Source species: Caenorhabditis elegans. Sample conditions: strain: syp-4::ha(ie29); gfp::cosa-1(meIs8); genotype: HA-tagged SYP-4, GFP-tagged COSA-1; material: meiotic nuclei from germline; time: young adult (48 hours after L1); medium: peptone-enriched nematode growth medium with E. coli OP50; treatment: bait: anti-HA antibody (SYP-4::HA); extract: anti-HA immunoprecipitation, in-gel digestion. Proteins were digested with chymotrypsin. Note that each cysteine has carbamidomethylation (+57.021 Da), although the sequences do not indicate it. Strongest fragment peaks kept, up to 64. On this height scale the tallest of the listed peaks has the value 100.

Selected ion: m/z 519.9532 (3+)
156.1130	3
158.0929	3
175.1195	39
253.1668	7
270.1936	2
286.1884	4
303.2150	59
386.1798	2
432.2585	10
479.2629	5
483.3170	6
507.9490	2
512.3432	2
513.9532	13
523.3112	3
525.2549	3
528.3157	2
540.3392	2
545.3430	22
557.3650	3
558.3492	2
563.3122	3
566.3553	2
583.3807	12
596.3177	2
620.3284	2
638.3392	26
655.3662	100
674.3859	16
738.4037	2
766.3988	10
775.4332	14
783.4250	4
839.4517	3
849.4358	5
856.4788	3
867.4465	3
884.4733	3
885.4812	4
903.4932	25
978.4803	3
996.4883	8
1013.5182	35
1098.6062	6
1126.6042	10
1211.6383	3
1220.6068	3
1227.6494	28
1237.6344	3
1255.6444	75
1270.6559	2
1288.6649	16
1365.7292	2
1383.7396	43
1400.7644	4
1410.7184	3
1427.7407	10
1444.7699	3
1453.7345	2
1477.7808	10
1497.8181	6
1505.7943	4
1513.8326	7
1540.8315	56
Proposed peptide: LRGRGDQTEIEKR
Confidence in the match: 0.99
Next best: none in contention
Modifications: none; Molecular formula: C63H112N24O22; Monoisotopic mass: 1556.8383 Da; Intensity explained: 80%; Neutral mass: 1556.838 Da; Specificity: one end was not made by the enzyme; Order not fixed by the main ion series: G3-R4
Marked peaks: 158.0929 = y1-NH3 | 175.1195 = y1 | 253.1668 = b2-NH3 | 270.1936 = b2 | 286.1884 = y2-NH3 | 303.2150 = y2 | 386.1798 = int(GRGD) | 432.2585 = y3 | 483.3170 = b4 | 512.3432 = a5 | 513.9532 = precursor-H2O 3+ | 523.3112 = b5-NH3 | 528.3157 = y4-NH3 | 540.3392 = b5 | 545.3430 = y4 | 638.3392 = b6-NH3 | 655.3662 = b6 | 674.3859 = y5 | 766.3988 = b7-NH3 | 775.4332 = y6 | 783.4250 = b7 | 856.4788 = a8 | 867.4465 = b8-NH3 | 884.4733 = b8 | 885.4812 = y7-H2O | 903.4932 = y7 | 996.4883 = b9-NH3 | 1013.5182 = b9 | 1098.6062 = a10 | 1126.6042 = b10 | 1227.6494 = a11 | 1237.6344 = b11-H2O | 1255.6444 = b11 | 1270.6559 = y11-H2O | 1288.6649 = y11 | 1365.7292 = b12-H2O | 1383.7396 = b12 | 1427.7407 = y12-NH3 | 1444.7699 = y12